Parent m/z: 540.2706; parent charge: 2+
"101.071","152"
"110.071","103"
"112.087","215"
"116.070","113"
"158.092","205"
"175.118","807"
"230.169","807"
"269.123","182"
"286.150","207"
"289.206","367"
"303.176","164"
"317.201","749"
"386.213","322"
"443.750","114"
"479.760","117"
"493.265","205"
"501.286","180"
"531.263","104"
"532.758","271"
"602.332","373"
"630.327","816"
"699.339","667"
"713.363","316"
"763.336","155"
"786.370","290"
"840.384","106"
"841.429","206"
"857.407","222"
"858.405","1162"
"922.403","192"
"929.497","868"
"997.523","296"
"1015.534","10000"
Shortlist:
1. [+229.1629]-SPSEM[+15.9949]QR (confidence 99%)
Modified residues: a TMT 6/10/11-plex tag on the N-terminus and oxidation on M5
Precursor mass error: -1.3 ppm
Intensity explained: 31%
Protein: Lethal giant larvae homologue 2 domain-containing protein (NEMVEDRAFT_v1g85009, A7RKR7)
Precursor neutral mass: 1078.527 Da
Identified fragments: y(1) = 175.118, y(2) = 303.176, y(6) = 763.336, b(1) = 317.201, b(3) = 501.286, b(4) = 630.327, y(1)-17 = 158.092, y(2)-17 = 286.150, y(3)-64 = 386.213, y(6)-64 = 699.339, b(5)-64 = 713.363, a(1) = 289.206, a(4) = 602.332, precursor-18(2+) = 531.263, immonium Q = 101.071, immonium R-17 = 112.087, intact tag = 230.169

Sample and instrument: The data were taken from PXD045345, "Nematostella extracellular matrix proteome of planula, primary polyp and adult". The sample was prepared from Nematostella vectensis. Conditions of this sample: material: decellularized mesoglea (extracellular matrix). Enzyme: trypsin. The instrument used was Q Exactive.